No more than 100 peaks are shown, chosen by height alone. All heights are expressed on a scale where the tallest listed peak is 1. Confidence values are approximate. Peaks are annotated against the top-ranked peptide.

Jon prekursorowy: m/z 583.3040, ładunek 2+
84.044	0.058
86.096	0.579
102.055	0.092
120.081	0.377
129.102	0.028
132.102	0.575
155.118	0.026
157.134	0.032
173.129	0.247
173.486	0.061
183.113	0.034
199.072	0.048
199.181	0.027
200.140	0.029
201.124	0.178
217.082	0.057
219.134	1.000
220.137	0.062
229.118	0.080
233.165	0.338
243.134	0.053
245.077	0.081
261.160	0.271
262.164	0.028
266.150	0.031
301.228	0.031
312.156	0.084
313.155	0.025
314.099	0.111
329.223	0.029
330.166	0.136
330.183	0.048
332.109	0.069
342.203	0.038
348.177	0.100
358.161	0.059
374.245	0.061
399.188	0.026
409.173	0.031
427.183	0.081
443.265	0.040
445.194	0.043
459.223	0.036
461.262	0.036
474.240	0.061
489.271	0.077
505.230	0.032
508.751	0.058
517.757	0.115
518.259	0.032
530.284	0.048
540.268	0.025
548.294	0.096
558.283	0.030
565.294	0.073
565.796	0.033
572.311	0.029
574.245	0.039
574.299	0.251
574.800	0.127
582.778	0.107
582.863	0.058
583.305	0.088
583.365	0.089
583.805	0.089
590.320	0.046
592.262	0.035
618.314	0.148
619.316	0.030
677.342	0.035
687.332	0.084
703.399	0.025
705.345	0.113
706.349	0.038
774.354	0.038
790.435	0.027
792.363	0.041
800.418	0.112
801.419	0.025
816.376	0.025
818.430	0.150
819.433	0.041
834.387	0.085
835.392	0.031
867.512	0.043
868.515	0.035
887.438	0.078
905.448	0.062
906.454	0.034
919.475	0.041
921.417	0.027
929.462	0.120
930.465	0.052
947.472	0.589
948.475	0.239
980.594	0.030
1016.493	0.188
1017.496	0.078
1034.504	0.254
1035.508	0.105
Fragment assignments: 132.10 = y1 +L; 219.13 = y2 +S; 348.18 = y3 +E; 461.26 = y4 +L; 548.29 = y5 +S; 677.34 = y6 +E; 792.36 = y7 +D; 905.45 = y8 +L; 261.16 = b2 +FL; 374.25 = b3 +L; 489.27 = b4 +D; 618.31 = b5 +E; 705.35 = b6 +S; 818.43 = b7 +L; 947.47 = b8 +E; 1034.50 = b9 +S; 201.12 = y2-H2O; 330.17 = y3-H2O; 530.28 = y5-H2O; 774.35 = y7-H2O; 887.44 = y8-H2O; 687.33 = b6-H2O; 800.42 = b7-H2O; 929.46 = b8-H2O; 1016.49 = b9-H2O; 233.17 = a2; 590.32 = a5; 790.44 = a7; 919.48 = a8; 574.30 = precursor-H2O(2+); 583.31 = precursor(2+); 199.07 = internal ES-H2O; 217.08 = internal ES; 229.12 = internal LD; 243.13 = internal LE; 245.08 = internal DE; 314.10 = internal DES-H2O; 332.11 = internal DES; 342.20 = internal LLD; 358.16 = internal LDE; 445.19 = internal LDES; 84.04 = immonium E-H2O; 86.10 = immonium L/I; 102.06 = immonium E; 120.08 = immonium F; 220.14 = y2 M+1; 262.16 = b2 M+1; 574.80 = precursor-H2O(2+) M+1; 583.81 = precursor(2+) M+1; 619.32 = b5 M+1; 706.35 = b6 M+1; 801.42 = b7-H2O M+1; 819.43 = b7 M+1; 906.45 = y8 M+1; 930.47 = b8-H2O M+1; 948.48 = b8 M+1; 1017.50 = b9-H2O M+1; 1035.51 = b9 M+1
Candidate: FLLDESLESL
Est. probability: 0.99
Molecular formula: C53H84N10O19 | Precursor error: +1.7 ppm | Share of listed intensity explained: 80% | Cleavages seen: 8 of 9 | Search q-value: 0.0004

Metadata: Species: Homo sapiens. The sample: run type: fraction series; strain: SK-N-MC expressing HLA-A*02:01; material: cells; health: Ewing sarcoma; treatment: interferon gamma; dose: 100 IU/mL; time: 24 h; extract: HLA class I peptides (bb7.2 immunoprecipitation); fraction: 7. These are peptides measured without any protease digest. Measured on Orbitrap Fusion (HCD).